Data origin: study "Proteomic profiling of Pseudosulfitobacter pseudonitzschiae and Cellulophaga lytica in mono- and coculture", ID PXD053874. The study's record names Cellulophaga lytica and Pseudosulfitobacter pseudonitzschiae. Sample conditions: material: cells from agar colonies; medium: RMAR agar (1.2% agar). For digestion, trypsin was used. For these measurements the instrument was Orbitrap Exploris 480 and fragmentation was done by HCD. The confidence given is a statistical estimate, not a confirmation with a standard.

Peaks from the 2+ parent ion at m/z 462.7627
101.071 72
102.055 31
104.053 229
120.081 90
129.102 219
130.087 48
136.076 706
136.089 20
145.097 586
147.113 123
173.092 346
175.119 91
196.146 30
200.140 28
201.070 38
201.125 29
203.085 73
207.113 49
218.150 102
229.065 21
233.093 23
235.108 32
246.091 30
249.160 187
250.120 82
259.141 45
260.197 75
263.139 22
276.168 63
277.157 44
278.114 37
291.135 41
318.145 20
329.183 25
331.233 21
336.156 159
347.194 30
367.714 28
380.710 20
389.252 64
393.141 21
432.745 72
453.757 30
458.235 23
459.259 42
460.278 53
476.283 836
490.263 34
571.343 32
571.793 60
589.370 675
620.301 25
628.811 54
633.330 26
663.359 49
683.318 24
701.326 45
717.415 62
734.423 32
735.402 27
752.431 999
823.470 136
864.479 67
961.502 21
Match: TAYLSLTR [confident]
Chemical formula: C41H69N11O13
Precursor error: +3.5 ppm
Share of listed intensity explained: 70%
Backbone bonds with an ion: 7 of 7
Order not fixed by the main ion series: none
Matched peaks: y1 at 175.119, y2 at 276.168, y3 at 389.252, y4 at 476.283, y5 at 589.370, y6 at 752.431, y7 at 823.470, b2 at 173.092, b3 at 336.156, y2-NH3 at 259.141, y4-NH3 at 459.259, y6-H2O at 734.423, y6-NH3 at 735.402, y6-H2O^2 at 367.714, b3-H2O at 318.145, a2 at 145.097, parent-H2O^2 at 453.757, int. LS at 201.125, int. AY-CO at 207.113, int. AY at 235.108, int. YL-CO at 249.160, int. YL at 277.157, immonium Y at 136.076
Likely also present: MNYDFKEIEAK (3+), giving y1 at 147.113, y2 at 218.150, b2 at 246.091, y3 at 347.194, y4 at 460.278, y6 at 717.415, y7 at 864.479